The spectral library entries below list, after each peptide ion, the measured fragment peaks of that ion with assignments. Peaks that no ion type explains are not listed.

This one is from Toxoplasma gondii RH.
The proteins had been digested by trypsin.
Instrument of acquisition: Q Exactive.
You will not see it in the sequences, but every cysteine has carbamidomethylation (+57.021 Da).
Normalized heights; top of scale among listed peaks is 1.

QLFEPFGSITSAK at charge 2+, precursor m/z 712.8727
101.071=0.065 <a1>
102.055=0.036 <immonium E>
120.081=0.758 <immonium F>
129.102=0.289 <y1-H2O>
130.086=0.075 <y1-NH3>
147.112=0.130 <y1>
201.124=0.033 <y2-NH3>
214.155=0.517 <a2>
224.139=0.244 <b2-H2O>
225.122=0.036 <b2-NH3>
242.150=0.246 <b2>
245.130=0.097 <int. PF>
277.119=0.237 <int. FE>
305.181=0.076 <y3>
371.204=0.038 <b3-H2O>
372.190=0.133 <b3-NH3>
389.220=0.175 <b3>
406.229=0.141 <y4>
454.247=0.263 <y9++>
500.248=0.137 <b4-H2O>
519.311=0.034 <y5>
606.341=0.032 <y6>
663.367=0.182 <y7>
703.866=0.410 <prec-H2O++>
810.437=0.128 <y8>
907.486=1.000 <y9>
1018.521=0.079 <y10-H2O>
1036.528=0.163 <y10>
1183.597=0.333 <y11>
Estimated confidence: confident

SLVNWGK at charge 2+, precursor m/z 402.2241
129.102=0.070 <y1-H2O>
159.092=0.098 <immonium W>
173.128=1.000 <a2>
201.123=0.200 <b2>
204.134=0.108 <y2>
214.118=0.038 <int. VN>
390.213=0.228 <y3>
487.229=0.033 <y4-NH3>
504.255=0.140 <y4>
603.324=0.354 <y5>
Estimated confidence: confident

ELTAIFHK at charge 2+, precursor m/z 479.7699
102.055=0.105 <a1>
110.071=0.369 <immonium H>
129.102=0.281 <y1-H2O>
130.086=0.104 <y1-NH3>
147.112=0.298 <y1>
173.092=0.074 <int. TA>
215.139=1.000 <a2>
225.123=0.205 <b2-H2O>
243.134=0.202 <b2>
266.163=0.184 <y2-H2O>
284.173=0.397 <y2>
285.135=0.286 <int. FH>
326.171=0.340 <b3-H2O>
397.206=0.095 <b4-H2O>
398.217=0.092 <int. IFH>
431.239=0.391 <y3>
470.767=0.197 <prec-H2O++>
544.324=0.295 <y4>
615.365=0.376 <y5>
716.408=0.687 <y6>
Estimated confidence: confident

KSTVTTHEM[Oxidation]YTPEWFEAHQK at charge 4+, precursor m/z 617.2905
101.071=0.094 <immonium Q>
102.055=0.131 <immonium E>
110.072=0.196 <immonium H>
120.081=0.529 <immonium F>
129.102=0.559 <y1-H2O>
130.086=0.084 <y1-NH3>
136.076=0.739 <immonium Y>
147.113=0.099 <y1>
159.092=1.000 <b3++>
199.107=0.098 <b2-NH3>
258.145=0.107 <y2-NH3>
275.171=0.082 <y2>
380.194=0.120 <y6++>
412.231=0.133 <y3>
413.183=0.071 <int. PEW>
442.729=0.040 <b8++>
464.722=0.039 <y7-NH3++>
473.232=0.082 <y7++>
483.267=0.185 <y4>
516.248=0.057 <b9++>
586.279=0.146 <y9++>
589.261=0.042 <b10-NH3++>
597.775=0.099 <b10++>
612.309=0.356 <y5>
613.033=0.060 <prec-NH3++++>
639.294=0.191 <b11-H2O++>
648.299=0.239 <b11++>
752.340=0.072 <b13-H2O++>
752.837=0.088 <b13-NH3++>
759.376=0.458 <y6>
761.345=0.315 <b13++>
854.381=0.093 <b14++>
945.457=0.154 <y7>
1171.541=0.095 <y9>
Estimated confidence: confident

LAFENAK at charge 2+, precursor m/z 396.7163
102.055=0.037 <immonium E>
120.081=0.418 <immonium F>
129.102=0.416 <y1-H2O>
130.087=0.161 <y1-NH3>
147.112=0.285 <y1>
157.133=0.752 <a2>
185.129=0.341 <b2>
218.149=0.177 <y2>
304.655=0.086 <y5++>
314.179=0.038 <y3-H2O>
315.166=0.106 <y3-NH3>
332.188=0.248 <y3>
391.160=0.193 <int. FEN>
443.224=0.094 <b4-H2O>
461.235=0.188 <b4>
462.194=0.048 <int. AFEN>
608.302=1.000 <y5>
662.311=0.042 <y6-NH3>
679.339=0.880 <y6>
Estimated confidence: confident